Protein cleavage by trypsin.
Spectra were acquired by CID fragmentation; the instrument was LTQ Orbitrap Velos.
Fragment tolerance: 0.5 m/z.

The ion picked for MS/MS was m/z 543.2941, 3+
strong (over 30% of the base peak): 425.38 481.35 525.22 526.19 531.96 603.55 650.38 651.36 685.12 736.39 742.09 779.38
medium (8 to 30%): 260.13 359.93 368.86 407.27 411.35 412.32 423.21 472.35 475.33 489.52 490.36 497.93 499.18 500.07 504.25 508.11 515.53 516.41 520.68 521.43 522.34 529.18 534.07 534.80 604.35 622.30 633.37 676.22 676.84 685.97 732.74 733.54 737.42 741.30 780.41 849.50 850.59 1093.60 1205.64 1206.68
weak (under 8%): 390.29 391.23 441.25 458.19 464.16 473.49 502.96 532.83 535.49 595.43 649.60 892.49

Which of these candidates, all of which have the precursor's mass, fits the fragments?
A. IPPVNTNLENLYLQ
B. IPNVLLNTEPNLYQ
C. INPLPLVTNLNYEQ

A

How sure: almost certain
Fragment assignments: b12(2+) (685.12), b11(2+) (603.55), y5 (650.38), b7 (736.39), b8(2+) (425.38), y6 (779.38), y5 M+1 (651.36), b7 M+1 (737.42), b13(2+) (741.30), b5 (521.43), y6 M+1 (780.41), b7(2+) (368.86), y2 (260.13), b8 (849.50), b5-NH3 (504.25), y3 (423.21), b7-H2O(2+) (359.93), b4 (407.27), b11 (1205.64), b5 M+1 (522.34), b6 (622.30), y7 (892.49)